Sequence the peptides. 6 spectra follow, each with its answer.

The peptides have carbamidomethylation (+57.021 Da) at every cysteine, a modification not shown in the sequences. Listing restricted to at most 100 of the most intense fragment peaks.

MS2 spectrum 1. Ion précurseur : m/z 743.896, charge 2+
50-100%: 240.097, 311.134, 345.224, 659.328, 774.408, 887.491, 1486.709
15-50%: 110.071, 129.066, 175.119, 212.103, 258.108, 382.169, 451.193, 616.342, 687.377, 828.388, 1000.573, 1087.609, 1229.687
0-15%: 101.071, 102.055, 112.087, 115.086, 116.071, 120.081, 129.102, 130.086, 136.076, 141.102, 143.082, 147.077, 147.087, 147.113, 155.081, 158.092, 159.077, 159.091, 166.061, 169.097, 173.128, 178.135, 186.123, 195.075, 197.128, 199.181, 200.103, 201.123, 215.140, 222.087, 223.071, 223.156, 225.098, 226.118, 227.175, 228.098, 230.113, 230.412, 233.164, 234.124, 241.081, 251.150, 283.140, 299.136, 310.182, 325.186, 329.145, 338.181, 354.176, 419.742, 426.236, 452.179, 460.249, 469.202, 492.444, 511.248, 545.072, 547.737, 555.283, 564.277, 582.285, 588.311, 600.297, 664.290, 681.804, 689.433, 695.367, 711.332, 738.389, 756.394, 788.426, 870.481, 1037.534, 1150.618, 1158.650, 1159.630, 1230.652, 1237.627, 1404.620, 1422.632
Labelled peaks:
101.071: Imm-Q
102.055: a1
112.087: Imm-R-NH3
115.086: internal AA-CO
143.082: internal AA
158.092: y1-NH3
159.077: internal AS
173.128: internal SL-CO
175.119: y1
199.181: internal LI-CO
200.103: internal QA
201.123: internal SL
227.175: internal LI
230.113: a2
240.097: b2-H2O
241.081: b2-NH3
258.108: b2
311.134: b3-H2O
329.145: b3
345.224: y3
382.169: b4-H2O
460.249: y4
469.202: b5-H2O
582.285: b6-H2O
600.297: b6
616.342: y6
695.367: b7-H2O
756.394: y8-H2O
774.408: y8
887.491: y9
1000.573: y10
1087.609: y11
1158.650: y12
1229.687: y13
Best hit: EQAASLIASGVDGLR 0.95
Share of listed intensity explained: 58%; Bond coverage: 10 of 14; Precursor neutral mass: 1485.777 Da

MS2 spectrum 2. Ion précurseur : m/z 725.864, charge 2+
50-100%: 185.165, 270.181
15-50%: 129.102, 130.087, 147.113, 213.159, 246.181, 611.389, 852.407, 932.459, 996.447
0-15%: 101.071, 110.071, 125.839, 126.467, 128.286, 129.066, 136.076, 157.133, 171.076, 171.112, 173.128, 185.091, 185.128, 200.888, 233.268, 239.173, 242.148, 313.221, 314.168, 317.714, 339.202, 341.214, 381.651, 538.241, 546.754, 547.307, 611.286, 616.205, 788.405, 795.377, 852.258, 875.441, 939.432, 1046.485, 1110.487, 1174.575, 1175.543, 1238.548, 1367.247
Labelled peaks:
101.071: internal GA-CO
129.066: internal GA
129.102: y1-H2O
130.087: y1-NH3
147.113: y1
171.112: internal LG
185.165: a2
213.159: b2
242.148: internal LGA
246.181: y2
270.181: b3
313.221: a4
314.168: internal DVV
341.214: b4
546.754: y11-H2O++
547.307: y5
611.286: y13-NH3++
788.405: y8-CH4SO
795.377: y7
852.407: y8
875.441: y9-CH4SO
932.459: y10-CH4SO
939.432: y9
996.447: y10
1110.487: y11
1238.548: y13
Best hit: VLGANGSGTM(ox)SDVVK 0.99
Share of listed intensity explained: 78%; Bond coverage: 10 of 14; Precursor neutral mass: 1449.713 Da

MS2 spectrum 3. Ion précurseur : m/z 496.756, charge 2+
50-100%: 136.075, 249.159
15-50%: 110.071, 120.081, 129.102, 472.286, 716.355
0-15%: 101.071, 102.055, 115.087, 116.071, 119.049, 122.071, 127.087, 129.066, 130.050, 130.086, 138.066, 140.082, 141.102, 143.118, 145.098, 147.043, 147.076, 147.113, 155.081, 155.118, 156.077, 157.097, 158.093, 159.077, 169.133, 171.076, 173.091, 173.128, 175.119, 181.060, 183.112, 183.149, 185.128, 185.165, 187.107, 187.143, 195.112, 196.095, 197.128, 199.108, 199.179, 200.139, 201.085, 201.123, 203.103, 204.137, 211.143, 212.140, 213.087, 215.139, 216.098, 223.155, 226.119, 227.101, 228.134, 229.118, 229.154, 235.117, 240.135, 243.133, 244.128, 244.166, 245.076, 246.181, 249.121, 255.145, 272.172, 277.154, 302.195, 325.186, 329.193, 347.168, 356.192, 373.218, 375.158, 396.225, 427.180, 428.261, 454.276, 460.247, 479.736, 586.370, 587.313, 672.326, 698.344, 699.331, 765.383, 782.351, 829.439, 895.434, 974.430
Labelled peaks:
102.055: Imm-E
136.075: Imm-Y
158.093: y1-NH3
173.128: internal VT-CO
175.119: y1
183.112: internal VT-H2O
199.108: internal TP
201.123: internal VT
215.139: internal LE-CO
228.134: y4-NH3++
243.133: internal LE
245.076: internal ED
249.159: a2
255.145: y2-NH3
272.172: y2
277.154: b2
356.192: y3-NH3
373.218: y3
454.276: y4-H2O
472.286: y4
587.313: y5
698.344: y6-H2O
699.331: y6-NH3
716.355: y6
829.439: y7
Best hit: YLEDVTPR 0.99
Share of listed intensity explained: 59%; Bond coverage: 7 of 7; Precursor neutral mass: 991.497 Da

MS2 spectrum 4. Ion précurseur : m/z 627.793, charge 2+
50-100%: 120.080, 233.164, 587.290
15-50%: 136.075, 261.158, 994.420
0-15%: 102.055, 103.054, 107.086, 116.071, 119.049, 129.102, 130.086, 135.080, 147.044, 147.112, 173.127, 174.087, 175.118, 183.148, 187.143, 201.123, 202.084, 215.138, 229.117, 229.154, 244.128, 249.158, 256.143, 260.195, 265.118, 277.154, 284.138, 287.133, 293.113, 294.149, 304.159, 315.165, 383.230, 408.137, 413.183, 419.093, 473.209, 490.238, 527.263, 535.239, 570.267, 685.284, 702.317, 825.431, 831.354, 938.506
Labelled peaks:
102.055: Imm-E
120.080: Imm-F
136.075: Imm-Y
175.118: y1
233.164: a2
249.158: internal LY-CO
256.143: internal PW-CO
261.158: b2
265.118: internal YE-CO
277.154: internal LY
284.138: internal PW
287.133: y2-NH3
293.113: internal YE
294.149: y4++
304.159: y2
408.137: internal YED
413.183: internal PWE
473.209: y3-NH3
490.238: y3
570.267: y4-NH3
587.290: y4
685.284: y5-NH3
702.317: y5
831.354: y6
994.420: y7
Best hit: FLYEDPWER 0.99
Share of listed intensity explained: 89%; Bond coverage: 7 of 8; Precursor neutral mass: 1253.571 Da

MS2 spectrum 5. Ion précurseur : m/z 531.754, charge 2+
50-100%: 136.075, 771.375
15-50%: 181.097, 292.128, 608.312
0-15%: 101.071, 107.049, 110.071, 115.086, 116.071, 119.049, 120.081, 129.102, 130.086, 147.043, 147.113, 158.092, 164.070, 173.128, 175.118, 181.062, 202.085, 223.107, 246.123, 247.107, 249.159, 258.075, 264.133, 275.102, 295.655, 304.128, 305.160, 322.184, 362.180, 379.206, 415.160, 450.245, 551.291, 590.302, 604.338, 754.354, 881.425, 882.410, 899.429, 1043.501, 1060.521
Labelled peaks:
101.071: Imm-Q
120.081: Imm-F
136.075: Imm-Y
158.092: y1-NH3
175.118: y1
264.133: a2
275.102: b2-NH3
292.128: b2
295.655: y6-H2O++
305.160: y2-NH3
322.184: y2
362.180: y3-NH3
379.206: y3
450.245: y4
551.291: y5
590.302: y6-H2O
608.312: y6
754.354: y7-NH3
771.375: y7
881.425: y8-H2O
882.410: y8-NH3
899.429: y8
Best hit: YQYGTAGFR 0.99
Share of listed intensity explained: 73%; Bond coverage: 8 of 8; Precursor neutral mass: 1061.493 Da

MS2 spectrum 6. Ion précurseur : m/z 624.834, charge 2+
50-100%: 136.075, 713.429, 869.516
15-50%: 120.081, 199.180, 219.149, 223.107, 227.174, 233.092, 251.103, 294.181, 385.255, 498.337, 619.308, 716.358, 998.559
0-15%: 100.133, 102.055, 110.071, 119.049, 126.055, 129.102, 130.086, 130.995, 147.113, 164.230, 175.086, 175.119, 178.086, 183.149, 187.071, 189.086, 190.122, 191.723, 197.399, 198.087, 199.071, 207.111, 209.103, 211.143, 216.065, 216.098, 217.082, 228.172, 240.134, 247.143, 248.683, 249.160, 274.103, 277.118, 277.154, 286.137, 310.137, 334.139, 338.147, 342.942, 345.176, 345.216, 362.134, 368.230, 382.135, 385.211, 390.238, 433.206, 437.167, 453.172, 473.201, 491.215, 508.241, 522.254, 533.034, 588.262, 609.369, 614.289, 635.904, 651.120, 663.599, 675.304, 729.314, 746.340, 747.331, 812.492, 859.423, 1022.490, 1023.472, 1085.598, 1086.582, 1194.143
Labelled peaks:
102.055: Imm-E
136.075: Imm-Y
175.119: y1
183.149: internal LP-CO
187.071: internal EG
189.086: internal SE-CO
198.087: internal SQ-H2O
199.071: internal SE-H2O
211.143: internal LP
216.098: internal SQ
217.082: internal SE
223.107: a2
233.092: b2-H2O
251.103: b2
274.103: internal SEG
286.137: internal EGV
362.134: b3-H2O
368.230: y3-NH3
385.255: y3
437.167: b4
498.337: y4
609.369: y5-NH3
713.429: y6
812.492: y7
869.516: y8
998.559: y9
1085.598: y10
Best hit: YSEGVSQLPLR 0.99
Share of listed intensity explained: 52%; Bond coverage: 8 of 10; Precursor neutral mass: 1247.653 Da

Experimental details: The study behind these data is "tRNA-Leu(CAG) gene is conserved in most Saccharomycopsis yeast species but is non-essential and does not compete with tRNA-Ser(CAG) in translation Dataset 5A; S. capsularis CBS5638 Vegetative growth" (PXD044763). The material is from Saccharomycopsis capsularis. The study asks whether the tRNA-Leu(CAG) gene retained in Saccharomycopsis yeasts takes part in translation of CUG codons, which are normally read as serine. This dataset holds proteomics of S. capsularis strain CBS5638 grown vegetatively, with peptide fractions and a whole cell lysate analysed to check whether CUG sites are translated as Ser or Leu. The peptides come from proteins digested with trypsin. Acquisition was done on Q Exactive. Charge deconvolution was applied to those fragments whose charge was readable.